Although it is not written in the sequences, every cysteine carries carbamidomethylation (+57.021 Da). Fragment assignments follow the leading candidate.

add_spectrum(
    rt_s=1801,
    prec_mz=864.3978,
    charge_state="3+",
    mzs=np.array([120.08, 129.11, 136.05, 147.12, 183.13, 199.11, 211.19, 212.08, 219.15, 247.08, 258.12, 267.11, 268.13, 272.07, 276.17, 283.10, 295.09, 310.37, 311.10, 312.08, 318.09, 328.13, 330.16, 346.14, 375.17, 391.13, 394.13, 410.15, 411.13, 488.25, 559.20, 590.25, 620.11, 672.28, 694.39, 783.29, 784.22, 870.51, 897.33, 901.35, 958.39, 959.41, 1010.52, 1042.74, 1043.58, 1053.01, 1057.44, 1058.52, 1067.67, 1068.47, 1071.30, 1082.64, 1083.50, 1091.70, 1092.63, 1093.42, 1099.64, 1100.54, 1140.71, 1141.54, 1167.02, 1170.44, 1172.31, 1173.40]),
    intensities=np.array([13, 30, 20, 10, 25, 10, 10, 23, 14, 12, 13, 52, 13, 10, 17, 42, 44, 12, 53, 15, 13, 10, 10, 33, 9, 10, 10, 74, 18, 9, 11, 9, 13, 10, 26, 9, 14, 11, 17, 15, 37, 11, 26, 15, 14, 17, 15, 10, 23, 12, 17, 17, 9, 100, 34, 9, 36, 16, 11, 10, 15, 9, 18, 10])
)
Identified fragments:
147.12 → y1 +K
276.17 → y2 +E
391.13 → y3 +D
620.11 → y5 +ND
783.29 → y6 +Y
897.33 → y7 +N
1071.30 → y9 +SS
1172.31 → y10 +T
870.51 → y15^2
1091.70 → y19^2
311.10 → b2 +M[Oxidation]Y
410.15 → b3 +V
129.11 → y1-H2O
258.12 → y2-H2O
1082.64 → y19-H2O^2
590.25 → b5-H2O
283.10 → a2
120.08 → immonium F
136.05 → immonium Y
411.13 → b3 M+1
1173.40 → y10 M+1
Match: M[Oxidation]YVPTMIFGHLLTSSNYNDDEK
How sure: fairly confident, 90%
Next best: MYVPTM[Oxidation]IFGHLLTSSNYNDDEK [doubtful, 10%]
The fragments leave the site open.
Mods: oxidation on M1 | Calculated monoisotopic mass: 2590.1720 Da | Mass error: -0.2 ppm | Explained intensity: 41% | Backbone bonds with an ion: 11 of 21 | Source protein: DNA topoisomerase 2 (Top2, P15348) | Residues: 116-137 | Protein's organism: Drosophila melanogaster | Observed mass: 2590.172 Da

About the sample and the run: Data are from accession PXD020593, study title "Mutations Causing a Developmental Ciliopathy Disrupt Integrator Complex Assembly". The study's record names Drosophila melanogaster and Homo sapiens. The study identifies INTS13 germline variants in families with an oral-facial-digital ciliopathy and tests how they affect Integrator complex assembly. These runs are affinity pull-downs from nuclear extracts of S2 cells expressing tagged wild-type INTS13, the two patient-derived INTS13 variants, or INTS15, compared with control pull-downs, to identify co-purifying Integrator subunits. The sample: strain: S2. Digested with trypsin. Instrument for these spectra: Orbitrap Fusion. Expect fragment mass errors of up to 0.5 m/z.